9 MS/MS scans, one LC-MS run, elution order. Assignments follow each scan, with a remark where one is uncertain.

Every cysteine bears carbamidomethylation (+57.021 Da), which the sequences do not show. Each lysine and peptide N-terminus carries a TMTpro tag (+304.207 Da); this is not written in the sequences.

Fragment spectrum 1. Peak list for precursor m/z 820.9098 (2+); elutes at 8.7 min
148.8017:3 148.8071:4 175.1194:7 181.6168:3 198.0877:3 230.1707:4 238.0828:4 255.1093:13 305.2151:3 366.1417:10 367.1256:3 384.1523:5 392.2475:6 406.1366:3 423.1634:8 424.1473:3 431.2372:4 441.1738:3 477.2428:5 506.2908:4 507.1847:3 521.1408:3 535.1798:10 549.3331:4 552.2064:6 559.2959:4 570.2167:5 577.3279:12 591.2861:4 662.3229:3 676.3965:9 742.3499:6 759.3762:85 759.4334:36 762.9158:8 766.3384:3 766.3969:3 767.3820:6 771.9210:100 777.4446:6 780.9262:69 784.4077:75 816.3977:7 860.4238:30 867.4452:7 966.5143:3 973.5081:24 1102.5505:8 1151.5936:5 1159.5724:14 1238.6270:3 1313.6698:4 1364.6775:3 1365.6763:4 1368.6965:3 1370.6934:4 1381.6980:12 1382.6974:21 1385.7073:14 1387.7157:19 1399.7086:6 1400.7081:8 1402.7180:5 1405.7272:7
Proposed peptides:
1) SGGAVT(+79.97)PQQQQR, 99%
Assignments:
y1: 175.1194
tag ion: 305.2151
b1: 392.2475
y3: 431.2372
b3: 506.2908
a4: 549.3331
y4: 559.2959
b4: 577.3279
b5: 676.3965
b6-H3PO4: 759.4334
y6-NH3: 767.3820
precursor-H3PO4++: 771.9210
y6: 784.4077
y7-H3PO4: 867.4452
y8-H3PO4: 966.5143
y11-H3PO4: 1151.5936

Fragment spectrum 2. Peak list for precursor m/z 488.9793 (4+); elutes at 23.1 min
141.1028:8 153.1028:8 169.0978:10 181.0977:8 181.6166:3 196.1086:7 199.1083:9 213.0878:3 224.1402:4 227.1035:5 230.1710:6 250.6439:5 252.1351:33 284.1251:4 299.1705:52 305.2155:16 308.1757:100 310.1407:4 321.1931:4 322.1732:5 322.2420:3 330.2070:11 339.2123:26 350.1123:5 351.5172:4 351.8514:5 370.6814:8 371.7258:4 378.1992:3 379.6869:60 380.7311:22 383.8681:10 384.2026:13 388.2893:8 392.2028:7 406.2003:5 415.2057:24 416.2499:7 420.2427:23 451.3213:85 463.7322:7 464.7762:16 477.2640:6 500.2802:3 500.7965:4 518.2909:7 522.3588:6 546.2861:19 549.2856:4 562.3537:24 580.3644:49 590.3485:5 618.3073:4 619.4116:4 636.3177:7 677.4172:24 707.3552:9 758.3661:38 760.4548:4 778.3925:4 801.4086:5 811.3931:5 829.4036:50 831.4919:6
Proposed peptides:
1) DGS(+79.97)PDAPAT(+79.97)PEK, 99%
Assignments:
internal-AP-CO: 141.1028
internal-AP: 169.0978
internal-PE-CO: 199.1083
internal-PD: 213.0878
internal-PE: 227.1035
internal-PDA: 284.1251
tag ion: 305.2155
y3-H2O++: 330.2070
y3++: 339.2123
internal-PAT(+79.97): 350.1123
y4-H3PO4++: 380.7311
y5-H3PO4++: 416.2499
b1: 420.2427
y1: 451.3213
y6-H3PO4++: 464.7762
b2: 477.2640
b3-H3PO4: 546.2861
y7++: 549.2856
y2-H2O: 562.3537
y2: 580.3644
y3: 677.4172
b5-H3PO4: 758.3661
y4-H3PO4: 760.4548
b6-H3PO4: 829.4036
y5-H3PO4: 831.4919

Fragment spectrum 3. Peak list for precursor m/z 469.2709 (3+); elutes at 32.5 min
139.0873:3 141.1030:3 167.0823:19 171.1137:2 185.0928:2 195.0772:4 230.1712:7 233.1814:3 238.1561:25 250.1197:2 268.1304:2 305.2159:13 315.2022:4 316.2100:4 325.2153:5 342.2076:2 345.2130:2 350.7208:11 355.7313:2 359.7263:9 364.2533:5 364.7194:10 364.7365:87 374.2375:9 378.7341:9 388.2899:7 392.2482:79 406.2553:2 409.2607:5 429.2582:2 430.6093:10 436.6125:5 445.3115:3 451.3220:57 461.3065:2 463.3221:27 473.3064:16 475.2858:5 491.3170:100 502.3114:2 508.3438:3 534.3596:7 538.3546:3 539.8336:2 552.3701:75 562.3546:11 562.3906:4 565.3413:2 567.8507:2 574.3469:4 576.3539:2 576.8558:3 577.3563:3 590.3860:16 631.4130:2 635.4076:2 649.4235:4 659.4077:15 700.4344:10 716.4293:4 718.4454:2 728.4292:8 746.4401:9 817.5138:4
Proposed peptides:
1) SVVS(+79.97)PTK, 99%
Assignments:
tag ion: 305.2159
y3-H2O++: 316.2100
y3++: 325.2153
y4-H3PO4++: 359.7263
a1: 364.2533
b1: 392.2482
y5-H3PO4++: 409.2607
precursor-H3PO4+++: 436.6125
y1: 451.3220
a2: 463.3221
b2-H2O: 473.3064
b2: 491.3170
y2-H2O: 534.3596
y2: 552.3701
a3: 562.3906
b3: 590.3860
y3-H2O: 631.4130
y3: 649.4235
b4-H3PO4: 659.4077
y4-H3PO4: 718.4454
y5-H3PO4: 817.5138

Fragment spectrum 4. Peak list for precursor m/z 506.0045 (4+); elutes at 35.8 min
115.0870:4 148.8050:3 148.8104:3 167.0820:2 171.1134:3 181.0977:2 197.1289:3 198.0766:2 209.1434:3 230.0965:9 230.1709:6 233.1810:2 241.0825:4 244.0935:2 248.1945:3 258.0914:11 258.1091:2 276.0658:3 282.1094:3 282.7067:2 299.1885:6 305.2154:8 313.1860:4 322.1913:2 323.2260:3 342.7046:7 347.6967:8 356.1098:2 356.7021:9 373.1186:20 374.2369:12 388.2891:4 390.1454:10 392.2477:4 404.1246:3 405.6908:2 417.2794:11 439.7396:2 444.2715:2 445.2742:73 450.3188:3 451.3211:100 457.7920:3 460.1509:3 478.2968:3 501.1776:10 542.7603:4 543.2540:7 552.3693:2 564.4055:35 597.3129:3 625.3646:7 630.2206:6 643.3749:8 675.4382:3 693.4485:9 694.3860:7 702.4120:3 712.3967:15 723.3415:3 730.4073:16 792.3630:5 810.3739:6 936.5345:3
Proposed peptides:
1) S(+79.97)APTSPCDQELK, 98%
Assignments:
internal-PC-CO: 230.0965
internal-DQ: 244.0935
internal-PC: 258.0914
internal-QE: 258.1091
internal-CD: 276.0658
y2++: 282.7067
tag ion: 305.2154
internal-PCD: 373.1186
internal-CDQ: 404.1246
b2-H3PO4: 445.2742
y1: 451.3211
internal-SPCD: 460.1509
internal-PCDQ: 501.1776
b2: 543.2540
y2: 564.4055
y7++: 597.3129
internal-PCDQE: 630.2206
b4-H3PO4: 643.3749
y3-H2O: 675.4382
y3: 693.4485
b4-H2O: 723.3415
b5-H3PO4: 730.4073
b5-H2O: 810.3739
y5: 936.5345

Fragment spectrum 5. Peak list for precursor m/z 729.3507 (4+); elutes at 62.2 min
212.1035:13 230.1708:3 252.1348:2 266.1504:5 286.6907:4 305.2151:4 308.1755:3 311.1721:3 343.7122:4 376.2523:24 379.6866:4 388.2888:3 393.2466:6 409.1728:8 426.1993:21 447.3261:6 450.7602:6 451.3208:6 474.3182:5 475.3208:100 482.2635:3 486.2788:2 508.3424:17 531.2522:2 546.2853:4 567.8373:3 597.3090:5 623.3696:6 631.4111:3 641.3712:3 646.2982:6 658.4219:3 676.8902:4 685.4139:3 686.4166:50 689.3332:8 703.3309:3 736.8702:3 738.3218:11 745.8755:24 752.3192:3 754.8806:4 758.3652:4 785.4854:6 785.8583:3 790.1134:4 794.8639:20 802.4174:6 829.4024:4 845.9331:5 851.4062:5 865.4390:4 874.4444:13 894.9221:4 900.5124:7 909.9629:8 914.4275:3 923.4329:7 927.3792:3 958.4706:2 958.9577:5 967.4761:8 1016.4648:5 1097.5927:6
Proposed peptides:
1) AVPNVDAGSIIS(+79.97)DTERS(+79.97)DDGK, 95%
Assignments:
internal-PN: 212.1035
tag ion: 305.2151
internal-VPN: 311.1721
b1: 376.2523
internal-PNVD: 426.1993
a2: 447.3261
y1: 451.3208
b2: 475.3208
y6-H3PO4++: 482.2635
y2: 508.3424
y6++: 531.2522
y8-H3PO4++: 597.3090
y3: 623.3696
y8++: 646.2982
a4: 658.4219
b4: 686.4166
y10-H3PO4++: 738.3218
b5: 785.4854
y11-H3PO4++: 794.8639
y12-H3PO4++: 851.4062
y13-H3PO4++: 894.9221
b6: 900.5124
y14-H3PO4++: 923.4329
y15-H3PO4++: 958.9577
y16-H3PO4++: 1016.4648
b9-H2O: 1097.5927

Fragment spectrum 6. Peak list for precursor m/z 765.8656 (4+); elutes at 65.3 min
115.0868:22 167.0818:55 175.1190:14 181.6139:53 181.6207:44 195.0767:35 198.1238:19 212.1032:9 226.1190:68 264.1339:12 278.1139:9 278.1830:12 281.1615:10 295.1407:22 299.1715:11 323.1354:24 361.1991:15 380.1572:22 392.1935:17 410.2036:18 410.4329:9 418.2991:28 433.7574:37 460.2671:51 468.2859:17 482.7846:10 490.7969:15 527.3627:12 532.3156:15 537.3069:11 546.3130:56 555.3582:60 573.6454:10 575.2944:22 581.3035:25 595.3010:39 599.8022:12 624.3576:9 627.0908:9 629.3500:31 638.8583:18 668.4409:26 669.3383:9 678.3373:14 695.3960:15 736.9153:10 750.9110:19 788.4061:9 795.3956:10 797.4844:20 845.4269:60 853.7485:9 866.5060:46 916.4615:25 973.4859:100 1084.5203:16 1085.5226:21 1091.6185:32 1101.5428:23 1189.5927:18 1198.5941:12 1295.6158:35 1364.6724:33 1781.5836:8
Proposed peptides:
1) LHLES(+79.97)PQPSPQPS(+79.97)PQGAGNVDVWR, 95%
Assignments:
y1: 175.1190
internal-PQ-CO: 198.1238
internal-PQ: 226.1190
b2++: 278.1830
y2: 361.1991
internal-PQPS: 410.2036
b1: 418.2991
b5-H3PO4++: 433.7574
y3: 460.2671
a2: 527.3627
b7-H3PO4++: 546.3130
b2: 555.3582
y4: 575.2944
b7++: 595.3010
y11++: 599.8022
b3: 668.4409
b9-H2O++: 678.3373
b11-H3PO4++: 750.9110
y6: 788.4061
y15-H3PO4++: 795.3956
b4: 797.4844
y7: 845.4269
b5-H3PO4: 866.5060
y8: 916.4615
y9: 973.4859
y10-NH3: 1084.5203
y10-NH3 isotope: 1085.5226
b7-H3PO4: 1091.6185
y10: 1101.5428
b7: 1189.5927
y11: 1198.5941
y13-H3PO4: 1364.6724

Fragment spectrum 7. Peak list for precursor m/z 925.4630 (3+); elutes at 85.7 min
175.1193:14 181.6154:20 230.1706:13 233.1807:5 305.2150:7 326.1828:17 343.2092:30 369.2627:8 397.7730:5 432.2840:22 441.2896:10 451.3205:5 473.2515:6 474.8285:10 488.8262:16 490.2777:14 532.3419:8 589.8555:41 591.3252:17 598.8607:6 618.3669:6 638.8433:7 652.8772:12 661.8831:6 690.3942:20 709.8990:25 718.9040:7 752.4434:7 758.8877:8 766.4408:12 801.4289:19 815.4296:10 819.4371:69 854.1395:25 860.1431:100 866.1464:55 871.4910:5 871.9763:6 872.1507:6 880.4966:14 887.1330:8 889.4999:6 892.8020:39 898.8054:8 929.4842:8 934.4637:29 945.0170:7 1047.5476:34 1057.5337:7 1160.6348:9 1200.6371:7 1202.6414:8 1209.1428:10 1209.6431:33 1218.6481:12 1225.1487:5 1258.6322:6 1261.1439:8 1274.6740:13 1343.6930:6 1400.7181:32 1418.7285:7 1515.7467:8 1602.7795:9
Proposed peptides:
1) KGS(+79.97)ISDGS(+79.97)NILDEVTFPAR, 98%
Assignments:
y1: 175.1193
tag ion: 305.2150
y3-NH3: 326.1828
y3: 343.2092
b1++: 369.2627
b2++: 397.7730
b3-H3PO4++: 432.2840
y4-NH3: 473.2515
b4-H3PO4++: 488.8262
y4: 490.2777
b5-H3PO4++: 532.3419
b6-H3PO4++: 589.8555
y5: 591.3252
b7-H3PO4++: 618.3669
b6++: 638.8433
y6: 690.3942
b9-H3PO4++: 758.8877
y7-H2O: 801.4289
b10-H3PO4++: 815.4296
y7: 819.4371
b11-H3PO4++: 871.9763
precursor-H3PO4+++: 892.8020
b12-H3PO4++: 929.4842
y8: 934.4637
y9: 1047.5476
y10: 1160.6348
y11: 1274.6740
y12-H3PO4: 1343.6930
y13-H3PO4: 1400.7181
y14-H3PO4: 1515.7467
y15-H3PO4: 1602.7795

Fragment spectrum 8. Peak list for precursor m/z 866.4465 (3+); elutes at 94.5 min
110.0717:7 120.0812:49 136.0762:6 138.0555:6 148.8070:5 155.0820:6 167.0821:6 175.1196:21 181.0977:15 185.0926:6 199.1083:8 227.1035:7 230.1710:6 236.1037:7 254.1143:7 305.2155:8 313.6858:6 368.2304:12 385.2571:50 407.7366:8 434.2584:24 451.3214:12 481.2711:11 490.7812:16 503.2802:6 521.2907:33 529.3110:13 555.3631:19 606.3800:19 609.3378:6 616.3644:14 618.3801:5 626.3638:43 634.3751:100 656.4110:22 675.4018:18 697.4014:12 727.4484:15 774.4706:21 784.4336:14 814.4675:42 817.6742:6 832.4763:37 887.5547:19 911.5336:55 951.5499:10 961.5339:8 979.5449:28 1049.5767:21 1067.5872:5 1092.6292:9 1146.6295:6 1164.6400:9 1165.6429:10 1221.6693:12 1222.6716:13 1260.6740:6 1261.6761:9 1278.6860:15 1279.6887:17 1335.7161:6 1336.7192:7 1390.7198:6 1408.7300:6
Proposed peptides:
1) ESLPTFLEGGPSS(+79.97)PSATGLPLR, 95%
Assignments:
imm F: 120.0812
internal-GP: 155.0820
internal-PS-H2O: 167.0821
y1: 175.1196
internal-PT-H2O: 181.0977
internal-PS: 185.0926
internal-PT: 199.1083
tag ion: 305.2155
y3-NH3: 368.2304
y3: 385.2571
b1: 434.2584
y10-H3PO4++: 490.7812
b2-H2O: 503.2802
b2: 521.2907
y5: 555.3631
a3: 606.3800
b3-H2O: 616.3644
b3: 634.3751
y6: 656.4110
y7: 727.4484
b5: 832.4763
y9: 911.5336
a6: 951.5499
b6-H2O: 961.5339
b6: 979.5449
y11-H3PO4: 1067.5872
b7: 1092.6292
y12-H3PO4: 1164.6400
y12-H3PO4 isotope: 1165.6429
b8: 1221.6693
b8 isotope: 1222.6716
b9-H2O: 1260.6740
b9-H2O isotope: 1261.6761
b9: 1278.6860
b9 isotope: 1279.6887
b10: 1335.7161
b10 isotope: 1336.7192

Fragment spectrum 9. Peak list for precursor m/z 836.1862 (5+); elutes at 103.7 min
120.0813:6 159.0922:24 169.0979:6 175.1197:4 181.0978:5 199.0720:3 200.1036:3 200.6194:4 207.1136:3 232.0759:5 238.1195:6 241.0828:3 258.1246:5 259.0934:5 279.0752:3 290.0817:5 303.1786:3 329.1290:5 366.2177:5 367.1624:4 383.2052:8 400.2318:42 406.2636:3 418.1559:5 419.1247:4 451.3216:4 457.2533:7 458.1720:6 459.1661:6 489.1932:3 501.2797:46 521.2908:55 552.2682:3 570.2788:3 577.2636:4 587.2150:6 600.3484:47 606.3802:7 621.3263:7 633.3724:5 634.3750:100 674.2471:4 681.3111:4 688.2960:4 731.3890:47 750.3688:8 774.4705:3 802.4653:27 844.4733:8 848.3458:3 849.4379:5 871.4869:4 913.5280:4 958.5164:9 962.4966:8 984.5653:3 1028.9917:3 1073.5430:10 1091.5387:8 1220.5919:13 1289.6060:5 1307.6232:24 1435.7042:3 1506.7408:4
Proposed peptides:
1) TDIPACEES(+79.97)PTPTLEEVCAWAQSFDNLMVTPAGR, 80%
2) TDIPACEESPT(+79.97)PTLEEVCAWAQSFDNLMVTPAGR, 15%
Assignments, taking the likeliest candidate:
imm F: 120.0813
imm W: 159.0922
internal-PA: 169.0979
y1: 175.1197
internal-AQ: 200.1036
y4++: 200.6194
internal-AC: 232.0759
internal-EE-H2O: 241.0828
internal-AW: 258.1246
internal-EE: 259.0934
internal-CE: 290.0817
y3: 303.1786
internal-PAC: 329.1290
y4-NH3: 383.2052
y4: 400.2318
b1: 406.2636
internal-CAW: 418.1559
internal-CEE: 419.1247
internal-PACE: 458.1720
internal-CAWA: 489.1932
y5: 501.2797
b2: 521.2908
internal-PTLEE: 570.2788
internal-PACEE: 587.2150
y6: 600.3484
a3: 606.3802
b3: 634.3750
y7: 731.3890
a5: 774.4705
b5: 802.4653
y8: 844.4733
y9: 958.5164
b6: 962.4966
y10: 1073.5430
b7: 1091.5387
b8: 1220.5919
b9-H3PO4: 1289.6060
y13: 1435.7042
y14: 1506.7408

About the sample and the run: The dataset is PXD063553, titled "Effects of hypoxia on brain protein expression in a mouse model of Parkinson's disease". Sample organism: Mus musculus. The study tests whether chronic continuous hypoxia (11% oxygen) prevents neurodegeneration in a mouse Parkinson's disease model made by intrastriatal injection of alpha-synuclein preformed fibrils, with alpha-synuclein monomer as the control. Substantia nigra proteomes and phosphoproteomes from four groups (monomer or fibril injection, each under normoxia or hypoxia) were quantified by TMTpro multiplexing. Sample conditions: strain: C57BL/6J; material: substantia nigra; extract: phosphopeptide enrichment (Fe-NTA); method: TMTpro multiplex, Orbitrap LC-MS/MS; mixed conditions: alpha-synuclein monomer or preformed fibril injection, normoxia (21% oxygen) or hypoxia (11% oxygen). Proteolysis was carried out with trypsin. Fragmentation was carried out by HCD.